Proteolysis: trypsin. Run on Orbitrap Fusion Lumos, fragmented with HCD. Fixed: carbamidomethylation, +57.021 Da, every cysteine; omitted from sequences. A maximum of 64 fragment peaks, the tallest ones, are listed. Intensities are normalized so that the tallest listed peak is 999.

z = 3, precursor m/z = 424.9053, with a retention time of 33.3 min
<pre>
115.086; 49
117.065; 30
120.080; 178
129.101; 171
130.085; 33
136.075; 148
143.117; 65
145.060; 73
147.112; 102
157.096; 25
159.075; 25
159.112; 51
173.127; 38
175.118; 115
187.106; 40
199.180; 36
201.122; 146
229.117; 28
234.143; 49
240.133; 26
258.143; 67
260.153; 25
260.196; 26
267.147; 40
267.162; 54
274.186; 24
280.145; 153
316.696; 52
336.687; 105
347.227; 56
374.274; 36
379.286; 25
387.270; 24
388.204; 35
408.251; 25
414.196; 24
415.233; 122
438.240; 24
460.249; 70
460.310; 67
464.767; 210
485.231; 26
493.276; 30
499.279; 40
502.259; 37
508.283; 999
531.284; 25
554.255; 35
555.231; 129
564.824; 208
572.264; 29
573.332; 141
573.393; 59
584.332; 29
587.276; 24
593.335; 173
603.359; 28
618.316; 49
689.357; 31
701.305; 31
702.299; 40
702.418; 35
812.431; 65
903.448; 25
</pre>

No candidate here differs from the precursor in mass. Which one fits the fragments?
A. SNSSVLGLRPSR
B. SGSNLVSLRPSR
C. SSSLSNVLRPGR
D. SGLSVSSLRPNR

D (SGLSVSSLRPNR). Matched b and y ions by option: 2 for A, 4 for B, 2 for C and 8 for D.

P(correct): 0.99
Annotation:
175.12  y1 +R
415.23  y7 2+
464.77  y8 2+ +V
508.28  y9 2+ +S
564.82  y10 2+ +L
593.34  y11 2+ +G
145.06  b2 +SG
258.14  b3 +L
812.43  y7-NH3
499.28  y9-H2O 2+
584.33  y11-H2O 2+
240.13  b3-H2O
117.07  a2
159.11  SV-CO internal
173.13  LS-CO internal
187.11  SV internal
201.12  LS internal